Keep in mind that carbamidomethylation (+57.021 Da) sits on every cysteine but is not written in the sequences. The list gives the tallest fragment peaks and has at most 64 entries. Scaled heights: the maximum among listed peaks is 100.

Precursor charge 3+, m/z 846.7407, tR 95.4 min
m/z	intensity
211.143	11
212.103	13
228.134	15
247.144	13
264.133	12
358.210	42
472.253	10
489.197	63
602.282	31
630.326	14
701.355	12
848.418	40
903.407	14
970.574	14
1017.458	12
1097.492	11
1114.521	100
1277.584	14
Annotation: 212.103 PN internal | 228.134 VQ internal | 247.144 VF internal | 358.210 y3 | 472.253 y4 | 489.197 PFED internal | 602.282 PFEDI internal | 630.326 y6 | 701.355 PFEDIV internal | 903.407 y9 | 1017.458 y10 | 1097.492 y11-NH3 | 1114.521 y11 | 1277.584 y12
ID: SVPFEDIVFVQYPNGTDSANPNK (probable, 90%)
Mods: none; Molecular formula: C114H168N28O38; Monoisotopic mass: 2537.2074 Da; Share of listed intensity explained: 83%; Bond coverage: 7 of 22; Observed mass: 2537.200 Da

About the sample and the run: Origin (species): Microbacterium sp. Protease used: trypsin. Acquired on Q Exactive HF.